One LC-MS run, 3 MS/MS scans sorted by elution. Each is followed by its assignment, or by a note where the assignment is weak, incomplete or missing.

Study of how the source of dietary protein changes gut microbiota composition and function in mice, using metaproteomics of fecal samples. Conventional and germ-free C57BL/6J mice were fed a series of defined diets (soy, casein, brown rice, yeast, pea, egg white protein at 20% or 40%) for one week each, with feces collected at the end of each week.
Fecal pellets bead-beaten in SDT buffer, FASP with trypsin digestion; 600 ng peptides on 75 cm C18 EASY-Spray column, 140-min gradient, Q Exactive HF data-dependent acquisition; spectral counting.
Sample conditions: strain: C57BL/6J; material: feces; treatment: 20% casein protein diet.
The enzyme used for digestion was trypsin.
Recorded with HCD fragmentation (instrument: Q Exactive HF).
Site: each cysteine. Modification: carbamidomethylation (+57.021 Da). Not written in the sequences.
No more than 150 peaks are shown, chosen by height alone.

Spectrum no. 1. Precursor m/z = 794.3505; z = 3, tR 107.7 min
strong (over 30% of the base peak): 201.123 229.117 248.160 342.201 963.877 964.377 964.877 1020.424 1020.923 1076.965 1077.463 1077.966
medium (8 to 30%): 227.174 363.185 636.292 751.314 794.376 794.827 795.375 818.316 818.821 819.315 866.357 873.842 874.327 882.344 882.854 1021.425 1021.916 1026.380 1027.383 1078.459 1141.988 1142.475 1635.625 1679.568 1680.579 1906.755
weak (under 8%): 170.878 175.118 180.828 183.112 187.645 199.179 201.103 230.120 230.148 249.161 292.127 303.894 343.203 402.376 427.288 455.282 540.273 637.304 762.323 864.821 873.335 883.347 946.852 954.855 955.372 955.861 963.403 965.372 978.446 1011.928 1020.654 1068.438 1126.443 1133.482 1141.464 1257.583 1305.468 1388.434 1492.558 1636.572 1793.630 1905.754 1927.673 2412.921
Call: no reliable match

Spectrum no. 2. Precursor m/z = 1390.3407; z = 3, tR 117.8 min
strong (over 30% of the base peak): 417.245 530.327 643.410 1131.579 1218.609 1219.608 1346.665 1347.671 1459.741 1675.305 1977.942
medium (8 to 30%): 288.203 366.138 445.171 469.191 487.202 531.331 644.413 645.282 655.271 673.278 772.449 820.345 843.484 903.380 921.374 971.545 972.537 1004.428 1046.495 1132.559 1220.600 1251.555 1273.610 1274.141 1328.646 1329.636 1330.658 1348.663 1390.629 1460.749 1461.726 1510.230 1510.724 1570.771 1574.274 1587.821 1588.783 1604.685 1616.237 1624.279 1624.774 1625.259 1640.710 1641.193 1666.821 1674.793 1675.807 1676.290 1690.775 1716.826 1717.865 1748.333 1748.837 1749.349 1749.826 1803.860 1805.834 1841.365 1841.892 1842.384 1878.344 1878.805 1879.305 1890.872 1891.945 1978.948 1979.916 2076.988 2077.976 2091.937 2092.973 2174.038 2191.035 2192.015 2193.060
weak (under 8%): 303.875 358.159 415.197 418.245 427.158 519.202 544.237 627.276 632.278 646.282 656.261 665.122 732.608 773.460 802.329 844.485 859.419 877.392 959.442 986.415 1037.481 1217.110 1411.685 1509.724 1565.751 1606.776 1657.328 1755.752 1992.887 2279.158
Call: EVEEWFTTQTEELNKQ[Deamidated]VVSSSEQLQSCQAEIIELR
Confidence: 0.40
Not ruled out: EVEEWFTTQTEELNKQVVSSSEQLQSCQAEIIELR selected as M+1 [0.35]; EVEEWFTTQTEELN[Deamidated]KQVVSSSEQLQSCQAEIIELR [0.15]
Peak identities (first sequence):
- y10, 1218.609
- y11, 1346.665
- y10 M+1, 1219.608
- y12, 1459.741
- y3, 417.245
- y11 M+1, 1347.671
- y4, 530.327
- y9, 1131.579
- y5, 643.410
- y17, 1977.942
- y2, 288.203
- y13, 1587.821
- y12 M+1, 1460.749
- y17 M+1, 1978.948
- y26^2, 1510.230
- y18, 2076.988
- y7, 843.484
- y8, 971.545
- y6, 772.449
- b4, 487.202
- y11 M+2, 1348.663
- y14, 1716.826
- y23^2, 1330.658
- y15, 1803.860
- b17, 2092.973
- y18 M+1, 2077.976
- y11-NH3, 1329.636
- b6, 820.345
- b5, 673.278
- y26^2 M+1, 1510.724
- EEW internal, 445.171
- y27^2, 1574.274
- b29-NH3^2, 1690.775
- a5, 645.282
- y31^2 M+1, 1842.384
- y29-NH3^2, 1666.821
- y31^2, 1841.892
- b4-H2O, 469.191
- b10, 1251.555
- b8-H2O, 1004.428
- b5-H2O, 655.271
- y5 M+1, 644.413
- y4 M+1, 531.331
- y11-H2O, 1328.646
- y22^2, 1274.141
- b7-H2O, 903.380
- b13-H2O, 1604.685
- b18-H2O, 2174.038
- y13-NH3, 1570.771
- b3, 358.159
- y27-NH3^2, 1565.751
- a5 M+1, 646.282
- y3 M+1, 418.245
- y21^2, 1217.110
- VEEW internal, 544.237
- y7 M+1, 844.485
- b6-H2O, 802.329
- EEW-H2O internal, 427.158

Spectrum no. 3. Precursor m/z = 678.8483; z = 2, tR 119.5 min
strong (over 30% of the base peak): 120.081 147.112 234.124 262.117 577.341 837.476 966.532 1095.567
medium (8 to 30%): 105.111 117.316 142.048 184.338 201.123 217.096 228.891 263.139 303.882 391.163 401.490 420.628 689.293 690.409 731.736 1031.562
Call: NFEEFLAM[Oxidation]VIK
Confidence: 0.99
Peak identities:
- a2, 234.124
- imm F, 120.081
- y8, 966.532
- y9, 1095.567
- y7, 837.476
- y5, 577.341
- y1, 147.112
- b2, 262.117
- y6, 690.409
- b3, 391.163